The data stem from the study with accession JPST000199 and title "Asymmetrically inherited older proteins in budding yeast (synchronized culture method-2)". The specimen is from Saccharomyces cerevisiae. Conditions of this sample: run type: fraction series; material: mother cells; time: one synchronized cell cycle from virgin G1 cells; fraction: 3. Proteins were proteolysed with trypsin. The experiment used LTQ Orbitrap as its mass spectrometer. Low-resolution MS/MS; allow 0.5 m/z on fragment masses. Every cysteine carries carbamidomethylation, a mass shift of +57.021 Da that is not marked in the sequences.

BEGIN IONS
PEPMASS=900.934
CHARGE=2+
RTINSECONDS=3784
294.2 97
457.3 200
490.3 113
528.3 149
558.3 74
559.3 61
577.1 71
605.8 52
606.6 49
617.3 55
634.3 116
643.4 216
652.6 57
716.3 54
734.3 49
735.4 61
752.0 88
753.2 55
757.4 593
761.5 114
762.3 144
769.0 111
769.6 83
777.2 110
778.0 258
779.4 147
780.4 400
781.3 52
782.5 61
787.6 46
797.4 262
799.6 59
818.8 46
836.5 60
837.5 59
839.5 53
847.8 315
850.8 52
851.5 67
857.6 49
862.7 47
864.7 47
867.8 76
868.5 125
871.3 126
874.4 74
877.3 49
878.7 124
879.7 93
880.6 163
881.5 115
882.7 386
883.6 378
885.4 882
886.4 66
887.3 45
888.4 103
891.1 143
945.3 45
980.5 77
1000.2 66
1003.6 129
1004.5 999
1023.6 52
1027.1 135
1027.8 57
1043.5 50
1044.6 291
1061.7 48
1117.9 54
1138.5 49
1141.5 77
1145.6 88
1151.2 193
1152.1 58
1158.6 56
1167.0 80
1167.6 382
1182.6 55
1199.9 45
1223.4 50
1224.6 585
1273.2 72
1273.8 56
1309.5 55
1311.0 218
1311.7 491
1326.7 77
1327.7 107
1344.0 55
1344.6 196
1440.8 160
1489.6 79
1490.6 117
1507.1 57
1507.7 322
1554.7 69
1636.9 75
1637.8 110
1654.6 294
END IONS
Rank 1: VFNESGYLQNDAYFK(+6.02) [99%]
Chemical formula: C77[13C]6H115N19O26
Calculated mass: 1799.8462 Da
Cleavages seen: 7 of 14
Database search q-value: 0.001
Source protein: Signal peptidase complex subunit 2 (SPC2, Q04969)
Protein positions: 149-163
Precursor neutral mass: 1799.853 Da
Stretches of unproven order: L8-K15
Annotation: 1004.5 (y8), 1224.6 (y10), 1311.7 (y11), 780.4 (b7-17), 1167.6 (y9), 797.4 (b7), 778.0 (y13^2+), 1440.8 (y12), 779.4 (b7-18), 634.3 (b6), 490.3 (b4), 769.0 (y13-18^2+), 874.4 (y7-17), 1554.7 (y13), 851.5 (y14^2+), 617.3 (b6-17), 781.3 (b7-17 13C)